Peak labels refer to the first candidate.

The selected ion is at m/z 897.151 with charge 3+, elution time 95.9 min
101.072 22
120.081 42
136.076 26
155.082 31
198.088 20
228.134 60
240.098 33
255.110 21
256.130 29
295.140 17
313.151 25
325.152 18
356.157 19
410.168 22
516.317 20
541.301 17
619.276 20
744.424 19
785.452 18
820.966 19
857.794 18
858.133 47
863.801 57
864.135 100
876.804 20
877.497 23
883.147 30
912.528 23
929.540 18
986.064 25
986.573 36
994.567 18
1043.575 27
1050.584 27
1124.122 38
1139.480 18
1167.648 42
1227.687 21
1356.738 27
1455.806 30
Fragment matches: 101.072 Q immonium, 120.081 F immonium, 198.088 b(2), 255.110 b(3), 256.130 int PGT, 356.157 b(4), 516.317 y(5), 744.424 y(7), 863.801 y(25)+++, 864.135 y(25)+++ isotope, 912.528 y(18)++, 929.540 y(9), 986.064 y(19)++, 986.573 y(19)++ isotope, 1043.575 y(10), 1050.584 y(20)++, 1124.122 y(21)++, 1167.648 y(22)++, 1227.687 y(12), 1356.738 y(13), 1455.806 y(14)
Assignment: [Carbamyl]-GPGTSFEFALAIVEALNGKEVAAQVK 99%
Elemental formula: C121H193N31O38
Calculated mass: 2688.4123 Da
Matched intensity: 58%
From protein: Parkinson disease protein 7 (PARK7, Q99497)
Neutral mass: 2688.431 Da
Order taken from the database: A9-I12, A15-L16, G18-K19, E20-V21, A22-K26

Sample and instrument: Source species: Homo sapiens. Sample details: extract: whole proteome; method: triplex SILAC (light/medium/heavy), basic reversed-phase fractionation, Q Exactive; silac mix: light DMSO, medium lenalidomide 1 uM, heavy lenalidomide 10 uM; fraction: 11. Protein cleavage by trypsin. Fragmented using HCD.